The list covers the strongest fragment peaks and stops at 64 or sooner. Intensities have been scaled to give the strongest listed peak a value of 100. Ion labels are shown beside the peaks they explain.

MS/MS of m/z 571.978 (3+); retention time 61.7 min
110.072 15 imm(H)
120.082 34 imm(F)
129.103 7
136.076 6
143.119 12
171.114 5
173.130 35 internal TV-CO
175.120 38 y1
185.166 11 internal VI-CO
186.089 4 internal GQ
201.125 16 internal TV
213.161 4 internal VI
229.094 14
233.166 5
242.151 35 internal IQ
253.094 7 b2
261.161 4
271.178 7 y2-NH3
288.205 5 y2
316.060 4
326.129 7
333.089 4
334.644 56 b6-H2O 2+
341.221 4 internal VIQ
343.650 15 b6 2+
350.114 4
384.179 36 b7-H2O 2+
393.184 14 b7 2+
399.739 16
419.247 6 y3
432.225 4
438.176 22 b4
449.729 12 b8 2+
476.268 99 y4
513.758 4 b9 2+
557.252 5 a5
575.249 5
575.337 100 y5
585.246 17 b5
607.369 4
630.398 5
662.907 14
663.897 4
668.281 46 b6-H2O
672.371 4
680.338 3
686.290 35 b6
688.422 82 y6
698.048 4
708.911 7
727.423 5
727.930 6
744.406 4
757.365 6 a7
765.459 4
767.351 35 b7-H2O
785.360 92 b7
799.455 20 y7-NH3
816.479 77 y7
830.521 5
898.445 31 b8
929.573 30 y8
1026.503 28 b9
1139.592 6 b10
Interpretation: HDGQFTVIQLVGMLR, probability 0.99
Molecular formula: C76H124N22O21S
Theoretical neutral mass: 1712.9032 Da
Share of listed intensity explained: 87%
Bond coverage: 12 of 14
Taxon: Homo sapiens
Neutral mass: 1712.912 Da
Residues whose order the peaks leave open: H1-D2, G3-Q4

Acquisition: The sample was sourced from Homo sapiens. Cleaved with trypsin. Fragmentation used: HCD.